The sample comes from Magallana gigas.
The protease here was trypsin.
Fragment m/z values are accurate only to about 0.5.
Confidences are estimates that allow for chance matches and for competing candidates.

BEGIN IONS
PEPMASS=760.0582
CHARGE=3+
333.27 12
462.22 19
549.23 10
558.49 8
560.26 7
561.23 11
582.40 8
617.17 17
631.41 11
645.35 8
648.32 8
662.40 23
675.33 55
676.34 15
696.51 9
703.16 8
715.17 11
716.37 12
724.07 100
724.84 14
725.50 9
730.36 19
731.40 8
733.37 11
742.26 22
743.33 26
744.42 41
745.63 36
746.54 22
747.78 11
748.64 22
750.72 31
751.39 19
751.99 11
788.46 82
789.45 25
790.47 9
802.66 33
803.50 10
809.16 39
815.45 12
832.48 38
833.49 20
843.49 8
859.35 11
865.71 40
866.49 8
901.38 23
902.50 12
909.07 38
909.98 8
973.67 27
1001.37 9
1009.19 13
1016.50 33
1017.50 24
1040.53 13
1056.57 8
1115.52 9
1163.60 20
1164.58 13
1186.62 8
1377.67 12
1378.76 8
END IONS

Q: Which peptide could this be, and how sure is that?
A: YINSAIVAPDAFDIINVEADK
Posterior probability: 99%

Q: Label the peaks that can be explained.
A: 333.27 y(3); 462.22 y(4); 549.23 b(5); 558.49 b(11)²⁺; 561.23 y(5); 582.40 y(10)²⁺; 645.35 b(6)-NH3; 662.40 b(6); 675.33 y(6); 676.34 y(6) isotope; 724.07 y(13)²⁺; 743.33 b(7)-H2O; 744.42 b(7)-NH3; 788.46 y(7); 789.45 y(7) isotope; 802.66 b(15)²⁺; 809.16 y(15)²⁺; 815.45 b(8)-NH3; 832.48 b(8); 833.49 b(8) isotope; 859.35 b(16)²⁺; 865.71 y(16)²⁺; 901.38 y(8) or y(17)²⁺; 909.07 b(17)²⁺; 973.67 b(18)²⁺; 1001.37 y(19)²⁺; 1009.19 b(19)²⁺; 1016.50 y(9); 1017.50 y(9) isotope; 1115.52 b(11); 1163.60 y(10); 1164.58 y(10) isotope; 1377.67 b(13); 1378.76 b(13) isotope

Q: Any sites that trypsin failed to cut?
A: None were missed.